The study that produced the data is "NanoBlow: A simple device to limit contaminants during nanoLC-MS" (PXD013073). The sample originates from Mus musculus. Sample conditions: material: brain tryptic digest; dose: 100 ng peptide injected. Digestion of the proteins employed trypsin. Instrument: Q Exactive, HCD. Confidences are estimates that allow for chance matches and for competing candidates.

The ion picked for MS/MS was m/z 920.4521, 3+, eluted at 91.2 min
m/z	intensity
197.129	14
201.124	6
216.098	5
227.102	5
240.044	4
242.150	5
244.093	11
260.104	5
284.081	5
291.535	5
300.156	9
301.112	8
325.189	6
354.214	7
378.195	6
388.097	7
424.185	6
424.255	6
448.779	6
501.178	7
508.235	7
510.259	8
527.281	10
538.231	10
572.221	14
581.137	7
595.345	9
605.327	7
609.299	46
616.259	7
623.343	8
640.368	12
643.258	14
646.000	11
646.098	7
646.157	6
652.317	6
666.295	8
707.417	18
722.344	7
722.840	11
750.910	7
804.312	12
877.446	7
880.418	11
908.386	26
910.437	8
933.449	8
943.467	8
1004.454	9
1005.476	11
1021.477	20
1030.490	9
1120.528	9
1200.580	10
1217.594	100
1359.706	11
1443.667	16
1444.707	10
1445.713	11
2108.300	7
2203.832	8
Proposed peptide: LGELNIGMDSLGNEVPVLNQQC[Carbamidomethyl]SGSK (almost certain)
PTMs: carbamidomethylation on C22
Chemical formula: C114H191N33O42S2
Precursor mass error: +2.9 ppm
Bonds covered: 15 of 25
Source protein: WD repeat-containing protein 47 (Wdr47, Q8CGF6)
Position in protein: 484-509
Taxon: Mus musculus
Observed mass: 2758.334 Da
Annotated peaks:
197.129	int VP
201.124	int SL
216.098	int NE-CO
244.093	int NE
300.156	b_3+
378.195	y_4+
424.255	int PVLN
510.259	b_5-NH3+
527.281	b_5+
538.231	y_5+
609.299	y_11++
623.343	b_6-NH3+
640.368	b_6+
666.295	y_6+
908.386	y_8+
943.467	b_9+
1004.454	y_9-NH3+
1021.477	y_9+
1030.490	b_10+
1120.528	y_10+
1200.580	b_12+
1217.594	y_11+
1443.667	b_14+
1445.713	y_13+